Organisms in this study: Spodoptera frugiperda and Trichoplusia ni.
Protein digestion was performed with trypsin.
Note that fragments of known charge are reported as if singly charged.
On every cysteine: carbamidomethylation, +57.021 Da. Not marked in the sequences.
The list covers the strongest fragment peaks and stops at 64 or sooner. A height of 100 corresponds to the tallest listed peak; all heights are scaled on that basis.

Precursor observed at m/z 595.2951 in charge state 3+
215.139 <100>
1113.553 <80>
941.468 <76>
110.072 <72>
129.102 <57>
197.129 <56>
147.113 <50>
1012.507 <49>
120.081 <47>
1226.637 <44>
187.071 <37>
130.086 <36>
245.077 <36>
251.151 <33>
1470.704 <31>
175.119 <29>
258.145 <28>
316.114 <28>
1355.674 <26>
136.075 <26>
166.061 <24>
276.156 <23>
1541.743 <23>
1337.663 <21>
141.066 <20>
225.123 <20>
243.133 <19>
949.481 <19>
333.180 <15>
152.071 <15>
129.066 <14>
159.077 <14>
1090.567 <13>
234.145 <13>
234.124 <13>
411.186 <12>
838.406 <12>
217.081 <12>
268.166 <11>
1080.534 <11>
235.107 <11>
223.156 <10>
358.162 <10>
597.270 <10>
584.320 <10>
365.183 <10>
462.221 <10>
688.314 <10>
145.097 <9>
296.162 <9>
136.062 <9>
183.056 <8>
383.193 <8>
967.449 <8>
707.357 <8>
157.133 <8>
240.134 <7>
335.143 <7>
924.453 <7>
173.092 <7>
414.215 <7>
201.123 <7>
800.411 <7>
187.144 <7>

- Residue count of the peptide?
  Its length is 16 residues.

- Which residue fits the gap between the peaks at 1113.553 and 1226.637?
  Taking the difference yields 113.084, in agreement with leucine or isoleucine (L/I), residue mass 113.084.

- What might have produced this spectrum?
    ELADELTAPRPEGEEK - 99%

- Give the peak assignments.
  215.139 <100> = a2
1113.553 <80> = y10
941.468 <76> = y8
110.072 <72> = n/a
129.102 <57> = y1-H2O
197.129 <56> = n/a
147.113 <50> = y1
1012.507 <49> = y9
120.081 <47> = n/a
1226.637 <44> = y11
187.071 <37> = AD internal
130.086 <36> = y1-NH3
245.077 <36> = DE internal
251.151 <33> = n/a
1470.704 <31> = y13
175.119 <29> = n/a
258.145 <28> = y2-H2O
316.114 <28> = ADE internal
1355.674 <26> = y12
136.075 <26> = n/a
166.061 <24> = n/a
276.156 <23> = y2
1541.743 <23> = y14
1337.663 <21> = y12-H2O
141.066 <20> = n/a
225.123 <20> = b2-H2O
243.133 <19> = b2
949.481 <19> = n/a
333.180 <15> = n/a
152.071 <15> = n/a
129.066 <14> = n/a
159.077 <14> = AD-CO internal
1090.567 <13> = n/a
234.145 <13> = n/a
234.124 <13> = n/a
411.186 <12> = b4-H2O
838.406 <12> = n/a
217.081 <12> = DE-CO internal
268.166 <11> = n/a
1080.534 <11> = n/a
235.107 <11> = n/a
223.156 <10> = n/a
358.162 <10> = DEL internal
597.270 <10> = n/a
584.320 <10> = n/a
365.183 <10> = n/a
462.221 <10> = y4
688.314 <10> = y6
145.097 <9> = TA-CO internal
296.162 <9> = b3-H2O
136.062 <9> = n/a
183.056 <8> = n/a
383.193 <8> = n/a
967.449 <8> = n/a
707.357 <8> = n/a
157.133 <8> = n/a
240.134 <7> = n/a
335.143 <7> = n/a
924.453 <7> = n/a
173.092 <7> = TA internal
414.215 <7> = n/a
201.123 <7> = n/a
800.411 <7> = n/a
187.144 <7> = n/a

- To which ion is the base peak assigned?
  m/z 215.139 is labelled a2, which refers to the first 2 residues (EL), charge 1+, minus CO.

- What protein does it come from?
  DNA replication licensing factor MCM5 (SFRICE_003253, A0A2H1W380, Spodoptera frugiperda), residues 101 to 116 (shared; other genes: 2).